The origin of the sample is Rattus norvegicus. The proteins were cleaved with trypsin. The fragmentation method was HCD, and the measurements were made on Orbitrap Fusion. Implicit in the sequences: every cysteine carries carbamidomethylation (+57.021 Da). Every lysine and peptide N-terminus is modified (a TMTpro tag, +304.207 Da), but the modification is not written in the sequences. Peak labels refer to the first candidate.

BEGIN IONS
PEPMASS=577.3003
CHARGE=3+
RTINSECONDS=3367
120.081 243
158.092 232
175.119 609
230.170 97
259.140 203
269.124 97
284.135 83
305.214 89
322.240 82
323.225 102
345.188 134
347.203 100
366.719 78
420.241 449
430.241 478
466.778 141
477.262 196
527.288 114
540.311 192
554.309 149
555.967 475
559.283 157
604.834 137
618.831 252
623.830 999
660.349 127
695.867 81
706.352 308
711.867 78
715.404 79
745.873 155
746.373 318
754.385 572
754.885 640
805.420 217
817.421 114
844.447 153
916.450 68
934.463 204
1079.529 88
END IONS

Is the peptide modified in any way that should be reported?
Yes. Modification list: oxidation on M9.

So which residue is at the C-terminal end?
Arginine [R].

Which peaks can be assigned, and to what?
175.119 (y1 +R) | 347.203 (y3 +AT) | 420.241 (b1 +D) | 477.262 (b2 +G) | 366.719 (b4^2 +VR) | 554.309 (b7^2 +EVF) | 618.831 (b8^2 +E) | 158.092 (y1-17) | 259.140 (y2-17) | 430.241 (y4-64) | 559.283 (y5-64) | 706.352 (y6-64) | 805.420 (y7-64) | 934.463 (y8-64) | 715.404 (b4-17) | 844.447 (b5-17) | 555.967 (precursor-64^3) | 120.081 (immonium F) | 305.214 (intact tag)

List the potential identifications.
{"DGVREVFEM[+15.9949]ATR": "99%"}

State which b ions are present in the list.
b1, b2, b4, b7 and b8.

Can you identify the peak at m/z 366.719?
The m/z 366.719 peak is b4^2, meaning the first 4 residues (DGVR), charge 2+.

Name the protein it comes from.
Transforming protein RhoA (Rhoa, P61589), residues 165 to 176; it is shared, with other genes numbering 1.